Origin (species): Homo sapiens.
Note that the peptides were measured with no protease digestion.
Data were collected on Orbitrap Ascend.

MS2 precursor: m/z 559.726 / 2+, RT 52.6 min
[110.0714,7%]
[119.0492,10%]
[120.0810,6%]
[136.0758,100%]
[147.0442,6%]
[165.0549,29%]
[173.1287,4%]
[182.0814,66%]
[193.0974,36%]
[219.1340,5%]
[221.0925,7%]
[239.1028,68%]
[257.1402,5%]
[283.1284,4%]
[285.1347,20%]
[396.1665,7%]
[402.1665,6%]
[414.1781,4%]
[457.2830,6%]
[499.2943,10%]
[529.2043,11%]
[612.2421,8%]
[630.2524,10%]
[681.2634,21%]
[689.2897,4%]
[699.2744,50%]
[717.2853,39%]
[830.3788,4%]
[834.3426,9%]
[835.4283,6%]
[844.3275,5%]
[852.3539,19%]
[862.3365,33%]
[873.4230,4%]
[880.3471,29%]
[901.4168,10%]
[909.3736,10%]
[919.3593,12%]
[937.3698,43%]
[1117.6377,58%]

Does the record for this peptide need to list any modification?
No reportable modification.

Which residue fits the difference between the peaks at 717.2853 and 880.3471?
The distance between the peaks is 163.0618, which fits the residue mass of tyrosine (Y), 163.0633.

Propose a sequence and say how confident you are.
HFEDTSYGY
How sure: near certain, 99%

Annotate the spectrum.
110.0714 imm H
120.0810 imm F
136.0758 imm Y
182.0814 y1
221.0925 y2-H2O
239.1028 y2
257.1402 a2
285.1347 b2
396.1665 b3-H2O
402.1665 y3
414.1781 b3
529.2043 b4
612.2421 b5-H2O
630.2524 b5
689.2897 a6
699.2744 b6-H2O
717.2853 b6
852.3539 a7
862.3365 b7-H2O
880.3471 b7
909.3736 a8
919.3593 b8-H2O
937.3698 b8

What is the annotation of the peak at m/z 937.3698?
The peak at m/z 937.3698 is the ion b8, which here means the first 8 residues (HFEDTSYG), charge 1+.